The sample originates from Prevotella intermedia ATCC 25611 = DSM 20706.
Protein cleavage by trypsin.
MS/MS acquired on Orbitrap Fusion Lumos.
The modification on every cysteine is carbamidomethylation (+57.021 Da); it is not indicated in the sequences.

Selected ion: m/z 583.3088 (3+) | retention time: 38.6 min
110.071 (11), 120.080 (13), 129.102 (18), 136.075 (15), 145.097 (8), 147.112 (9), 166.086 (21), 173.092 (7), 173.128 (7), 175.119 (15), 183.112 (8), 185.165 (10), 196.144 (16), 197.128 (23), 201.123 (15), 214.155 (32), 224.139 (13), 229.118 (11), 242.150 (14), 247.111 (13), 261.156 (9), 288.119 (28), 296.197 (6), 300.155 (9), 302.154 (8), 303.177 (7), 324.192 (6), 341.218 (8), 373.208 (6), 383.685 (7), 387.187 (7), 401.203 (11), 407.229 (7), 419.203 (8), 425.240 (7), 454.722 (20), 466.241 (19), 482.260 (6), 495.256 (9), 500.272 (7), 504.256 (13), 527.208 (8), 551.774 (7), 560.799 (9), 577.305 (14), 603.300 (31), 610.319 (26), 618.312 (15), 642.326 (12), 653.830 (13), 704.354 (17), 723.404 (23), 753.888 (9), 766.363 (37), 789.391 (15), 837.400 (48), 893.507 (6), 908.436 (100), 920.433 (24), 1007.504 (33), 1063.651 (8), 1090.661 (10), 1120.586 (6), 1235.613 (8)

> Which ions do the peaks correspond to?
y(1) = 175.119 | y(2) = 303.177 | y(3) = 466.241 | y(4) = 603.300 | y(4)²⁺ = 302.154 | y(5) = 766.363 | y(5)²⁺ = 383.685 | y(6) = 837.400 | y(6)²⁺ = 419.203 | y(7) = 908.436 | y(7)²⁺ = 454.722 | y(8) = 1007.504 | y(8)²⁺ = 504.256 | y(9) = 1120.586 | y(9)²⁺ = 560.799 | y(10) = 1235.613 | y(10)²⁺ = 618.312 | y(11)²⁺ = 653.830 | y(12)²⁺ = 704.354 | y(13)²⁺ = 753.888 | b(2) = 242.150 | b(3) = 341.218 | b(2)-H2O = 224.139 | b(3)-NH3 = 324.192 | b(4)-NH3 = 425.240 | b(6)-H2O = 610.319 | b(7)-H2O = 723.404 | b(9)-H2O = 893.507 | a(2) = 214.155 | precursor-H2O³⁺ = 577.305 | internal TA-CO = 145.097 | internal TA = 173.092 | internal VT-CO = 173.128 | internal VT-H2O = 183.112 | internal VT = 201.123 | internal DL = 229.118 | internal TAD = 288.119 | internal ADL = 300.155 | internal VTAD = 387.187 | internal TADL = 401.203 | immonium H = 110.071 | immonium Y = 136.075

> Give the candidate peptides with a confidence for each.
QLVTADLVAAYHYQR [confident]
Likely interfering peptide: VM(+15.99)MFFGQYK/2 at m/z 583.77, with y(1) = 147.112 | b(2) = 247.111 | y(4) = 495.256 | y(5) = 642.326 | y(6) = 789.391 | y(7) = 920.433